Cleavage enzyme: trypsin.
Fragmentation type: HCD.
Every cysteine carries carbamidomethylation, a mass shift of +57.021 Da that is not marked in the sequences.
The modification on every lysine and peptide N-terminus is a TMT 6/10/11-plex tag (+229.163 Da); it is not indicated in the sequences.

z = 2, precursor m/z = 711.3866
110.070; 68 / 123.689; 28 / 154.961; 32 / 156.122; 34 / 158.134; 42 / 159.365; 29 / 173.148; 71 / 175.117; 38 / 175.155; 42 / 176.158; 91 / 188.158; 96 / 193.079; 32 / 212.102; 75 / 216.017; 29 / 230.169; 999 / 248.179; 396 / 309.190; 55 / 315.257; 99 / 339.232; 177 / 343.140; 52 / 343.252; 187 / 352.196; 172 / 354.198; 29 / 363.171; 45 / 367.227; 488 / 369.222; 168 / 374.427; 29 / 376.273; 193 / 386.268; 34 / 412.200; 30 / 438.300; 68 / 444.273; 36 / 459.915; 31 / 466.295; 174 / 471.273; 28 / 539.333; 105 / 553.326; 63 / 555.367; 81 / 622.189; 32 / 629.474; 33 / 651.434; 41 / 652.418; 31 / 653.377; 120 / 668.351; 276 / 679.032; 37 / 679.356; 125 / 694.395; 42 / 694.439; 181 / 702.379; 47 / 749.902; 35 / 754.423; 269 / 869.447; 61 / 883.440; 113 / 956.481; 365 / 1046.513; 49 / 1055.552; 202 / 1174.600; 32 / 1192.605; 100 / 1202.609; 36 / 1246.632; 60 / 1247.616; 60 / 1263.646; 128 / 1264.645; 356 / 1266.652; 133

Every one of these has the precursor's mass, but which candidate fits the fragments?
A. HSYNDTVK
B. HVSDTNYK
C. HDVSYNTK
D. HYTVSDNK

B fits best. Matched b and y ions by option: 4 for A, 12 for B, 6 for C and 4 for D.

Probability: 99%
Annotation:
- imm(H), 110.070
- tag ion, 230.169
- a(1), 339.232
- b(1), 367.227
- y(1), 376.273
- a(2), 438.300
- b(2), 466.295
- y(2), 539.333
- b(3), 553.326
- y(3), 653.377
- b(4), 668.351
- precursor-H2O^2+, 702.379
- y(4), 754.423
- y(5), 869.447
- b(6), 883.440
- y(6), 956.481
- y(7), 1055.552